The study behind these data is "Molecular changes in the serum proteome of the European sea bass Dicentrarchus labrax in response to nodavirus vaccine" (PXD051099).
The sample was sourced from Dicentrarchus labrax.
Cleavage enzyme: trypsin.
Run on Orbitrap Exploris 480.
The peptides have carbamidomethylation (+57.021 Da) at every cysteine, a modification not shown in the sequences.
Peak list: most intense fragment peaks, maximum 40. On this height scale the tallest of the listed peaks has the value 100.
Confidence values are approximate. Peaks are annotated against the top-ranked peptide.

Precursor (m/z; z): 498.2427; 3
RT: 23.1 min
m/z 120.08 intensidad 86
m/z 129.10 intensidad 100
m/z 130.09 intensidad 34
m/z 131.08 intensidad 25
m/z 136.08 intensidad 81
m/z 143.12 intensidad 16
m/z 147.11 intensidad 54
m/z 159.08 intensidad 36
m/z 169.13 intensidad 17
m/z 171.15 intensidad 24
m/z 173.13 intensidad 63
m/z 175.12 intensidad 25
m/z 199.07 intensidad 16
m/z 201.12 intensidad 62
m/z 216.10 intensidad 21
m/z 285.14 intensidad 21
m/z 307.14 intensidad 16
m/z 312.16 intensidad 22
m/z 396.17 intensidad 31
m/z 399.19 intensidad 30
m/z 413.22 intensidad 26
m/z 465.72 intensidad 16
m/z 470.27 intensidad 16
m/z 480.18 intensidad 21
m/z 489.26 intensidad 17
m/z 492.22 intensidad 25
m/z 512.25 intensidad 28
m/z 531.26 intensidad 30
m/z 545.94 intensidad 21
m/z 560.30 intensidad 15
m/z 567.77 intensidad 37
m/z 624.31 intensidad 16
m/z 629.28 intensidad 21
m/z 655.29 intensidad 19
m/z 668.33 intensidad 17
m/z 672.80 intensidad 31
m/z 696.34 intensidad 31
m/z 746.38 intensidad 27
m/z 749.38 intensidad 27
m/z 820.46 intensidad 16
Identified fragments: y1-H2O (129.10); y2-NH3 (201.12); y1 (147.11); y10++ (567.77); b2 (159.08); y1-NH3 (130.09); y13++ (696.34); a2 (131.08); b12-H2O++ (629.28); y11++ (624.31); y5 (560.30)
Putative peptide: TGSLSDEDKLDNAK
Conf.: 0.90
Chemical formula: C60H101N17O27; Monoisotopic mass: 1491.7053 Da; Error: +0.7 ppm; Matched intensity: 35%; Bonds covered: 6 of 13; Measured neutral mass: 1491.706 Da; Residues the ladder does not order: S5-K9, L10-A13